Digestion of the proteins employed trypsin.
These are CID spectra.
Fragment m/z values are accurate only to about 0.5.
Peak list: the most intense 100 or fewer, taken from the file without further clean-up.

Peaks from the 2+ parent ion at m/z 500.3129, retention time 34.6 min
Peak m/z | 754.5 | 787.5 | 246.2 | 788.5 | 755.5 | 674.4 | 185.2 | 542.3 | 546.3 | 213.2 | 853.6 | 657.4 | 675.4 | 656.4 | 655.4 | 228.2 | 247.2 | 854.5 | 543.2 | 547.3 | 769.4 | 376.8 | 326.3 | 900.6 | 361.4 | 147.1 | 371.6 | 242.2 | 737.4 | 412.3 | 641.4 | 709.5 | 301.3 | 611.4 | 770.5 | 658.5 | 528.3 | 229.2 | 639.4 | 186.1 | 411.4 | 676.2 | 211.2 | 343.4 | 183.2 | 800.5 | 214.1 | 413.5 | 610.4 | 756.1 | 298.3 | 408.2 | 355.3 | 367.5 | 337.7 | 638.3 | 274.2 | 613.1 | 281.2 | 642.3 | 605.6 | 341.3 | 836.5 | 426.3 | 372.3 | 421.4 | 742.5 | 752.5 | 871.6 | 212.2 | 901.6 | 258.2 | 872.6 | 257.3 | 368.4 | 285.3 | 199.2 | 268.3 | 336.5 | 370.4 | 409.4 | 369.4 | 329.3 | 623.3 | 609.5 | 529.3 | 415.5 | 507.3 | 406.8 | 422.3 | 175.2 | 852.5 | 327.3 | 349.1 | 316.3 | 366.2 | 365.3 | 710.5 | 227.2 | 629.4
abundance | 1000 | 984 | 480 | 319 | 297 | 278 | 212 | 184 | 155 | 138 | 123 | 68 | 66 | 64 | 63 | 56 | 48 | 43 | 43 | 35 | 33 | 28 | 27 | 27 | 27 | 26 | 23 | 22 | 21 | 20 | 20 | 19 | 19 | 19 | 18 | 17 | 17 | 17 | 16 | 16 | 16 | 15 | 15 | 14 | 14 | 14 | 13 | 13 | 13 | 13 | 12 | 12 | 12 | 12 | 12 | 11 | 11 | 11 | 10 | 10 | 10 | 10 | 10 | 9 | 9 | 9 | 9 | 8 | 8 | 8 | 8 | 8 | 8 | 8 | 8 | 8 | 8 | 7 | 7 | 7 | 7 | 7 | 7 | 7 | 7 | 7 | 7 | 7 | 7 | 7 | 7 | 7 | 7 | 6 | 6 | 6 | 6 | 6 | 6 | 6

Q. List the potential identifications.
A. VILQK[Carbamidomethyl]DVK
Confidence in the match: good
Alternative assignments: none close

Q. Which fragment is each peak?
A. {"147.1": "y(1)", "185.2": "a(2)", "213.2": "b(2)", "228.2": "y(2)-H2O", "246.2": "y(2)", "326.3": "b(3)", "361.4": "y(3)", "546.3": "y(4)", "547.3": "y(4) iso1", "656.4": "y(5)-H2O", "657.4": "y(5)-NH3", "658.5": "y(5)-NH3 iso1", "674.4": "y(5)", "675.4": "y(5) iso1", "737.4": "b(6)-NH3", "754.5": "b(6)", "755.5": "b(6) iso1", "787.5": "y(6)", "788.5": "y(6) iso1", "853.6": "b(7)", "854.5": "b(7) iso1", "900.6": "y(7)", "901.6": "y(7) iso1"}

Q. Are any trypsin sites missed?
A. None.